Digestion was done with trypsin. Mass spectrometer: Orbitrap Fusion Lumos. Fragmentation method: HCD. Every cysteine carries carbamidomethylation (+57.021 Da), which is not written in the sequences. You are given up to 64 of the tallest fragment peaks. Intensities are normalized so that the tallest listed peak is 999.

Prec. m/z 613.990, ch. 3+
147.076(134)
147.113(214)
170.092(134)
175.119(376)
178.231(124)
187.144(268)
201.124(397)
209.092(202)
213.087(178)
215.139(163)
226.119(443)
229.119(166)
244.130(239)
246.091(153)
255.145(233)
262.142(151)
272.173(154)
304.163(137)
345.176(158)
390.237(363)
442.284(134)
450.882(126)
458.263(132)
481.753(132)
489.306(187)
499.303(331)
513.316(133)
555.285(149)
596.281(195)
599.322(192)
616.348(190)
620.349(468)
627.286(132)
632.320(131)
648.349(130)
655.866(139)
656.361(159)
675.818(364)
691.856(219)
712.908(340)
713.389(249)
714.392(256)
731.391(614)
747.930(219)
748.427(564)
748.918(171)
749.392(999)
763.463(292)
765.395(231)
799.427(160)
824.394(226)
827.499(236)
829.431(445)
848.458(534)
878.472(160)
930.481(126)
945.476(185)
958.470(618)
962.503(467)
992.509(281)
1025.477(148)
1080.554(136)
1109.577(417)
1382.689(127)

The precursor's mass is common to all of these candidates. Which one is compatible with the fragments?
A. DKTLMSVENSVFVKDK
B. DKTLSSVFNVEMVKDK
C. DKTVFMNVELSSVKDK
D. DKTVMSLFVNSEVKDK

B, DKTLSSVFNVEMVKDK. Matched b and y fragment ions: 9 for A, 21 for B, 6 for C and 6 for D.

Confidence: near certain, 99%
Peak annotations: y1 147.113, internal TL-CO 187.144, internal LS 201.124, internal TL 215.139, b2-H2O 226.119, internal VE 229.119, b2 244.130, y2 262.142, b3 345.176, y3 390.237, b4 458.263, y8^2 481.753, y4 489.306, y9^2 555.285, y5 620.349, b6 632.320, y11^2 648.349, y12^2 691.856, b7-H2O 713.389, b7 731.391, y6 749.392, y7 848.458, b8 878.472, y8-NH3 945.476, y8 962.503, b9 992.509, y9 1109.577, y12 1382.689